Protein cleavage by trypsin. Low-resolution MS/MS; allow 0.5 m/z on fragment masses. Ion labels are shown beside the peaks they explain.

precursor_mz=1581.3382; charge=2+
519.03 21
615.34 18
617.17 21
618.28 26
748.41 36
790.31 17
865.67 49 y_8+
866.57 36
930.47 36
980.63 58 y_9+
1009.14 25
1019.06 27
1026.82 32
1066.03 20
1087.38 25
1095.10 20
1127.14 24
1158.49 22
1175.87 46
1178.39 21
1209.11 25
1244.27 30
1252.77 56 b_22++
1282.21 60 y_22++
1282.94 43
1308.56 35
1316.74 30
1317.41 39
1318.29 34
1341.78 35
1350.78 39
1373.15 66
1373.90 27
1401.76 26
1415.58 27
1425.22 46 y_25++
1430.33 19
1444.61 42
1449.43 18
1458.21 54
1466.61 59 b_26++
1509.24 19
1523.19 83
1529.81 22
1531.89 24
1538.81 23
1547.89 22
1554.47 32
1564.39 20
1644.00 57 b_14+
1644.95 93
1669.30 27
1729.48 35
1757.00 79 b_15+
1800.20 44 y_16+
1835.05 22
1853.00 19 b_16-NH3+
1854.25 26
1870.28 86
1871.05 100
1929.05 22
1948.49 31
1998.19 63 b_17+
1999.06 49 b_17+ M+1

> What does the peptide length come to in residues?
28 residues long.

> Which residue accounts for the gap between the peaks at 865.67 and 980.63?
The difference is 114.96, which corresponds to aspartate (D), residue mass 115.03.

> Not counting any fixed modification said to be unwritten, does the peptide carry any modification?
Yes. Modification(s): a heavy SILAC label on R13 and a heavy SILAC label on K21.

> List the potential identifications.
LSLGVENYEDIER[Label:13C(6)15N(4)]DIIQALDK[Label:13C(6)15N(2)]AQIGEIV (prob. 0.99)